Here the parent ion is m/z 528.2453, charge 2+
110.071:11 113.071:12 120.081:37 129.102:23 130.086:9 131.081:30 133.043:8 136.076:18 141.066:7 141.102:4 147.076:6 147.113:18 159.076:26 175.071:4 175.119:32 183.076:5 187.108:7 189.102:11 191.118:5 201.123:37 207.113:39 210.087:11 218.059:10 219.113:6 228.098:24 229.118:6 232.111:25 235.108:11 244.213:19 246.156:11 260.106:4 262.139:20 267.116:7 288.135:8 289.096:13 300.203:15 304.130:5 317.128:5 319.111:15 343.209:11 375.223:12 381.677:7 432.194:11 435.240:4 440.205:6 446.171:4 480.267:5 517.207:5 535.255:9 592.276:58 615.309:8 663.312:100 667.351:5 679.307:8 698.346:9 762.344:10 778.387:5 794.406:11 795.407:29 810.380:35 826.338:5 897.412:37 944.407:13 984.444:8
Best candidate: ASSFAGC[Carbamidomethyl]IDK
Probability: 99%
Modifications: carbamidomethylation on C7
Intensity explained: 62%
Taxon: Entamoeba histolytica
Observed mass: 1054.476 Da
Order not shown by the fragments: none
Fragment annotation:
y1: 147.113
y2: 262.139
y3: 375.223
y4: 535.255
y5: 592.276
y6: 663.312
y7: 810.380
y8: 897.412
y9: 984.444
b2: 159.076
y1-H2O: 129.102
y1-NH3: 130.086
y8-H2O++: 440.205
b2-H2O: 141.066
b3-H2O: 228.098
a2: 131.081
int SS-CO: 147.076
int SS: 175.071
int FA-CO: 191.118
int ID-CO: 201.123
int SF-CO: 207.113
int GC[Carbamidomethyl]: 218.059
int FA: 219.113
int ID: 229.118
int SF: 235.108
int AGC[Carbamidomethyl]: 289.096
int GC[Carbamidomethyl]ID: 446.171
imm(F): 120.081
imm(C(cam)): 133.043

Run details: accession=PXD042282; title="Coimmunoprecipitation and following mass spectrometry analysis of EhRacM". Sample species: Entamoeba histolytica HM-1:IMSS. The protein sample was treated with trypsin for digestion. The mass spectrometer was Orbitrap Fusion Lumos.